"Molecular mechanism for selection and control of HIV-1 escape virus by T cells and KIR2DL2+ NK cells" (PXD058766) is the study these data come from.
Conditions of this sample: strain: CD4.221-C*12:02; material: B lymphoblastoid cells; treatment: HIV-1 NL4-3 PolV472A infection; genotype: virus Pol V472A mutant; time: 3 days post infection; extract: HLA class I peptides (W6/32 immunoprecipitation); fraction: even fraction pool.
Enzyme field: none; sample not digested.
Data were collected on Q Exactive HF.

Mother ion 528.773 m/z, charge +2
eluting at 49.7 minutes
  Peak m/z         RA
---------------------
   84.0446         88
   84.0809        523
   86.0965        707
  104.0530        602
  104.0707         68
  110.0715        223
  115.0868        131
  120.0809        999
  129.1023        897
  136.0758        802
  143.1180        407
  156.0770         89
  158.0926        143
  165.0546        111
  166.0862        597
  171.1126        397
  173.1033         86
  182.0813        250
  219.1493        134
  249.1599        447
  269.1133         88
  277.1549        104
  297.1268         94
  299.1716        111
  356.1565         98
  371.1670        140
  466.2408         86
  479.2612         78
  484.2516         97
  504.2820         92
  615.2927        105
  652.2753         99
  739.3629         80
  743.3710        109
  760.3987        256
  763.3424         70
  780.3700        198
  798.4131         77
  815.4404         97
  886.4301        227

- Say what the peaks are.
  imm. F (120.08) | imm. Y (136.08) | imm. L/I (86.10) | imm. K-NH3 (84.08) | a2 (143.12) | b2 (171.11) | y1 (182.08) | y7 (886.43) | internal FDKI (504.28) | y2 (269.11) | y6 (739.36)

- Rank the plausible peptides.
  VAFDKINSY 0.99

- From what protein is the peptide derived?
  Nesprin-1 (SYNE1, Q8NF91, Homo sapiens), residues 7137 to 7145.